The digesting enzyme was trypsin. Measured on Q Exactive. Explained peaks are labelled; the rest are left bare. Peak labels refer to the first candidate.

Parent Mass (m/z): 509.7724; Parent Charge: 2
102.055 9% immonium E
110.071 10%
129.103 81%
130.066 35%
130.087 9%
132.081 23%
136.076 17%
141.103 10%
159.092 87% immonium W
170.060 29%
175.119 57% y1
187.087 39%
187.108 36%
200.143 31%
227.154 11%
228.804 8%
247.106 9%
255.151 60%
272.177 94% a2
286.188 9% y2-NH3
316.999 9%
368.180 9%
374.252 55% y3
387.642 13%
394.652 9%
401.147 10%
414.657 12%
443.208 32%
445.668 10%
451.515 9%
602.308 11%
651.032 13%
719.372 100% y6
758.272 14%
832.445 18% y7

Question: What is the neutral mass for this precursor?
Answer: Evaluating 2 × (m/z − 1.00728) gives 1017.530 Da.

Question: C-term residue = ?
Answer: Arginine (R).

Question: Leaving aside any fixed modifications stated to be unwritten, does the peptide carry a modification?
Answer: Modifications to report: none.

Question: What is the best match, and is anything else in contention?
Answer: WIETDAKR (highly likely, 95%)

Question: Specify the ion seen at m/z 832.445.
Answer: The m/z 832.445 peak is y7, meaning the last 7 residues (IETDAKR), charge 1+.